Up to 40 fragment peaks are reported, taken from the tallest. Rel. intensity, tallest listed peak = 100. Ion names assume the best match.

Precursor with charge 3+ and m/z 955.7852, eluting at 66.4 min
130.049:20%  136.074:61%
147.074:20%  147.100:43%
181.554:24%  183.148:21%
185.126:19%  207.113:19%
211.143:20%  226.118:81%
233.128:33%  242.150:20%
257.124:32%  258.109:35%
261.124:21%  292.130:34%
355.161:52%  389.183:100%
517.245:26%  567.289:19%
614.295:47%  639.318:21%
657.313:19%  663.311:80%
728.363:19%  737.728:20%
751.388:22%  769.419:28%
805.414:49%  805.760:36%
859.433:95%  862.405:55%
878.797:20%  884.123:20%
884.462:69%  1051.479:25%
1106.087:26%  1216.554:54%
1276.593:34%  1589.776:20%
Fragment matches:
- 147.074: y1
- 663.311: y5
- 1051.479: y8
- 1276.593: y10
- 862.405: b8
- 1216.554: b11
- 1589.776: b14
- 130.049: y1-NH3
- 257.124: y2-H2O
- 258.109: y2-NH3
- 355.161: int. PEQ
- 389.183: int. PYQ
- 614.295: int. PQPYQ
- 728.363: int. PEQPLY
- 136.074: immonium Y
Peptide matches:
1) GYGPYQPVPEQPLYPQPYQPQYQQ [0.90]
Modified residues: none | Elemental formula: C135H185N31O39 | Theoretical neutral mass: 2864.3446 Da | Explained intensity: 45% | Bonds covered: 6 of 23 | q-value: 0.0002 | Organism: Homo sapiens | Observed mass: 2864.334 Da | Stretches of unproven order: G1-V8, P9-Q11, P12-Y14, P15-Q16, P17-Q19, P20-Q23

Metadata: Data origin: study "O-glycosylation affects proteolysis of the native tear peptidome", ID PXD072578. The analysed material came from Homo sapiens. Conditions of this sample: material: tear fluid; extract: endogenous peptides (10 kDa filtrate). The analysis was done without digesting the sample with a protease. Acquired on Orbitrap Eclipse with HCD.